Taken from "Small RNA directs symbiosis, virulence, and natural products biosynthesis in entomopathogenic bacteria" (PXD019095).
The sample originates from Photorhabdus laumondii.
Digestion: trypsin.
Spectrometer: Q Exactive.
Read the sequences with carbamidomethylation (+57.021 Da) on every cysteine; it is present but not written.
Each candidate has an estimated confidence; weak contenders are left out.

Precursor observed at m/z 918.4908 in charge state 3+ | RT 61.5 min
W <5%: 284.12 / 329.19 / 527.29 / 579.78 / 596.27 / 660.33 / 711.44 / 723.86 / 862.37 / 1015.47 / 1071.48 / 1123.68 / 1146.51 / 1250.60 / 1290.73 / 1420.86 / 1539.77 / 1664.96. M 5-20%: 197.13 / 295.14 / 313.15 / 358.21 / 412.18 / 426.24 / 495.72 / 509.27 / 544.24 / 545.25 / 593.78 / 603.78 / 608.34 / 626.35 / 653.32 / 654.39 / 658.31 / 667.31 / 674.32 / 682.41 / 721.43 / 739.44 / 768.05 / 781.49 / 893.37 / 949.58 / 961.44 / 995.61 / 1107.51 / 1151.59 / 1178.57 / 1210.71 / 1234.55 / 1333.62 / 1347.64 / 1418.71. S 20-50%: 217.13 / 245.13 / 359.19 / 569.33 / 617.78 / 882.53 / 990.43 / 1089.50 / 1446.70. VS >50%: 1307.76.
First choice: VPPHTGNEEQPFIPSQITVLPIPDK (firm, 99%)
PTMs: none
Precursor error: +2.5 ppm
Matched intensity: 64%
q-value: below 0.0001
From protein: Photorhabdus luminescens subsp. laumondii TTO1 complete genome segment 7/17 (plu1894, Q7N5Q1)
Residues: 365-389
Precursor neutral mass: 2752.451 Da
Ions assigned:
ion	m/z
b2	197.13
int. PF-CO	217.13
int. PF	245.13
int. PSQ-H2O	295.14
int. PSQ	313.15
int. PFI	358.21
y3	359.19
int. IPSQ	426.24
int. PSQIT	527.29
b10(2+)	545.25
y5	569.33
b11(2+)	593.78
int. PSQITV	626.35
b12-H2O(2+)	658.31
b12(2+)	667.31
y6	682.41
b13(2+)	723.86
y8	882.53
b9	961.44
y9	995.61
b10-H2O	1071.48
b10	1089.50
y10	1123.68
y11	1210.71
y12-NH3	1290.73
y12	1307.76
b12	1333.62
a13	1418.71
b13	1446.70
y15	1664.96